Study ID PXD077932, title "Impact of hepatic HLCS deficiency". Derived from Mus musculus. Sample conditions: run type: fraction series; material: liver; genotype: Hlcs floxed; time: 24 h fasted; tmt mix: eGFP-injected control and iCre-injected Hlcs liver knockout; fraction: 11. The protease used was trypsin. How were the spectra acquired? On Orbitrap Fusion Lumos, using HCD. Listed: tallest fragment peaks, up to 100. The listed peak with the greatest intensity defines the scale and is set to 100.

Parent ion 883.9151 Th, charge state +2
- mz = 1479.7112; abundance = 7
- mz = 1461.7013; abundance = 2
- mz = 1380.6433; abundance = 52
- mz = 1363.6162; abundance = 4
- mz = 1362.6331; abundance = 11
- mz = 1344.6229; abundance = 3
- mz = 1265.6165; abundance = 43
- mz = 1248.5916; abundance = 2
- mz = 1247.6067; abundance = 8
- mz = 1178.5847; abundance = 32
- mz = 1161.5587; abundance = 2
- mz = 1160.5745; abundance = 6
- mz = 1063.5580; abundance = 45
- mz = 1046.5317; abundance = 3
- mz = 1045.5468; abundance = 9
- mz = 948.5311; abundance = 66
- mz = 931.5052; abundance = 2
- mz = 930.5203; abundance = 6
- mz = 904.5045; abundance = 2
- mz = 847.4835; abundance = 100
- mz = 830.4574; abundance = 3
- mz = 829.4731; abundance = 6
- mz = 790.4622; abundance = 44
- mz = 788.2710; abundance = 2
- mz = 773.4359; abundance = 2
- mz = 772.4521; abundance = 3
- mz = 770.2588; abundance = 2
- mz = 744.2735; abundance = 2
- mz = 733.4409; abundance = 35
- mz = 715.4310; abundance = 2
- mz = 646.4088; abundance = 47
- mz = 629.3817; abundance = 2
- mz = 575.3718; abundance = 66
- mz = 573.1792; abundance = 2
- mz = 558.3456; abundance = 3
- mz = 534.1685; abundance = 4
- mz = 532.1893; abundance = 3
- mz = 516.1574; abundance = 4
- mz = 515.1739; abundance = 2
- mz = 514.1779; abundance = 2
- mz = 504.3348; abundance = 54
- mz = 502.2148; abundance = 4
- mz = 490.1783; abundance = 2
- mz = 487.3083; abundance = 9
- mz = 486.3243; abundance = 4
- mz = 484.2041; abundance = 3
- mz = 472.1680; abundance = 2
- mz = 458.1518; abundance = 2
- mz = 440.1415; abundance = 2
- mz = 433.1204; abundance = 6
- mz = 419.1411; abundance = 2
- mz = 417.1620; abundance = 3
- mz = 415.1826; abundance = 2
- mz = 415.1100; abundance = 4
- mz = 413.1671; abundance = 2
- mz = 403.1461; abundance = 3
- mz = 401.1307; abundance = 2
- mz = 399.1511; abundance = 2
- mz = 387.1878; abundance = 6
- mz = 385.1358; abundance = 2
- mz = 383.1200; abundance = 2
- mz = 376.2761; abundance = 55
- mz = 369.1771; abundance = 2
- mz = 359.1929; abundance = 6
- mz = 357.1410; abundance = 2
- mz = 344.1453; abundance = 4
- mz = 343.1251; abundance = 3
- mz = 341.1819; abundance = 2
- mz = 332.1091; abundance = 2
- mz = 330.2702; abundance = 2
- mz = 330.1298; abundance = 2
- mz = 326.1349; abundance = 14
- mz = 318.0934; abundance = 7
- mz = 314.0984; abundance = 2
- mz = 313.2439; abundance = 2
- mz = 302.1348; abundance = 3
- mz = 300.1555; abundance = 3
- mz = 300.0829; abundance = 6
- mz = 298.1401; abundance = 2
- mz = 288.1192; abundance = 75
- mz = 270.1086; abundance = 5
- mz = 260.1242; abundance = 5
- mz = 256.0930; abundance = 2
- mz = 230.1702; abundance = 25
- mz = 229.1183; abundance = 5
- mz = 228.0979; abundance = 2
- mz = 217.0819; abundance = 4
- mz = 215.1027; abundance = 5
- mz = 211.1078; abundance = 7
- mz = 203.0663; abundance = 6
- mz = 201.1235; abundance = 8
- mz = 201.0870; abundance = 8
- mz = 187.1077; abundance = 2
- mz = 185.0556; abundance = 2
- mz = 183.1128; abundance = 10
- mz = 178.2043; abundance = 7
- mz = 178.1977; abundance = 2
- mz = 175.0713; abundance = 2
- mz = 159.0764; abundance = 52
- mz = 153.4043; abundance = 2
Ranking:
  SAEVDSDDTGGSAAQK(+229.16) (99%)
PTMs: a TMT 6/10/11-plex tag on K16
Theoretical neutral mass: 1765.8169 Da
Precursor mass error: -0.7 ppm
Explained intensity: 92%
Bonds covered: 14 of 15
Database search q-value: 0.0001
Source protein: Kinesin-1 heavy chain (Kif5b, Q61768)
Residues: 814-829
Ion assignments: 847.4835 y7, 288.1192 b3, 575.3718 y3, 948.5311 y8, 376.2761 y1, 504.3348 y2, 159.0764 b2, 1380.6433 y12, 646.4088 y4, 1063.5580 y9, 790.4622 y6, 1265.6165 y11, 733.4409 y5, 1178.5847 y10, 230.1702 cleaved tag, 326.1349 int. EVD-H2O, 1362.6331 y12-H2O, 487.3083 y2-NH3, 1045.5468 y9-H2O, 201.1235 int. EV-CO, 201.0870 int. AE, 1247.6067 y11-H2O, 318.0934 int. DSD, 1479.7112 y13, 211.1078 int. EV-H2O, 203.0663 int. DS, 300.0829 int. DSD-H2O, 387.1878 b4, 433.1204 int. DSDD, 829.4731 y7-H2O, 930.5203 y8-H2O, 359.1929 a4, 1160.5745 y10-H2O, 215.1027 int. VD, 270.1086 b3-H2O, 229.1183 int. EV, 260.1242 a3, 344.1453 int. EVD, 486.3243 y2-H2O, 502.2148 b5, 1363.6162 y12-NH3, 217.0819 int. DT, 830.4574 y7-NH3, 1046.5317 y9-NH3, 417.1620 int. VDSD, 484.2041 b5-H2O, 302.1348 int. VDS, 772.4521 y6-H2O, 300.1555 int. AEV, 558.3456 y3-NH3, 931.5052 y8-NH3, 419.1411 int. SDDT, 332.1091 int. DDT, 715.4310 y5-H2O, 185.0556 int. DS-H2O, 1248.5916 y11-NH3, 175.0713 int. DS-CO, 1161.5587 y10-NH3, 314.0984 int. DDT-H2O, 1461.7013 y13-H2O, 629.3817 y4-NH3, 369.1771 b4-H2O, 773.4359 y6-NH3, 415.1826 int. AEVD, 187.1077 int. VD-CO